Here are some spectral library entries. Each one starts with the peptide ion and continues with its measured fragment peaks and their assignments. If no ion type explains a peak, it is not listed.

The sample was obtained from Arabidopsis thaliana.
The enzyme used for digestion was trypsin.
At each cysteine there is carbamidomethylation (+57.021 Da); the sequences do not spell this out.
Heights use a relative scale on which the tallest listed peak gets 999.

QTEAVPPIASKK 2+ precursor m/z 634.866
740.464 ... 999 "y7";
413.166 ... 451 "b4-NH3";
129.102 ... 337 "y1-H2O";
342.130 ... 225 "b3-NH3";
625.854 ... 197 "precursor-H2O++";
147.112 ... 169 "y1";
594.358 ... 161 "internal PPIASK";
511.253 ... 154 "b5-H2O";
230.113 ... 122 "b2";
430.194 ... 120 "b4";
839.526 ... 118 "y8";
101.071 ... 112 "a1";
1039.612 ... 100 "y10";
212.103 ... 97 "b2-H2O";
643.412 ... 78 "y6";
201.087 ... 76 "internal EA";
159.076 ... 68 "internal AS";
722.453 ... 67 "y7-H2O";
302.132 ... 64 "internal TEA";
202.117 ... 63 "a2";
415.266 ... 60 "y4-H2O"
How sure: 99%

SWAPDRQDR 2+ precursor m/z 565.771
175.119 ... 999 "y1";
274.118 ... 702 "b2";
769.359 ... 544 "y6-NH3";
246.123 ... 443 "a2";
956.423 ... 382 "b8";
287.656 ... 329 "y4++";
840.399 ... 284 "y7-NH3";
345.155 ... 136 "b3";
420.701 ... 108 "y7-NH3++";
574.304 ... 105 "y4";
429.214 ... 79 "y7++";
857.413 ... 74 "y7";
385.183 ... 72 "y6-NH3++";
84.045 ... 71 "immonium Q-NH3";
88.040 ... 55 "immonium D";
112.087 ... 49 "immonium R-NH3"
How sure: 90%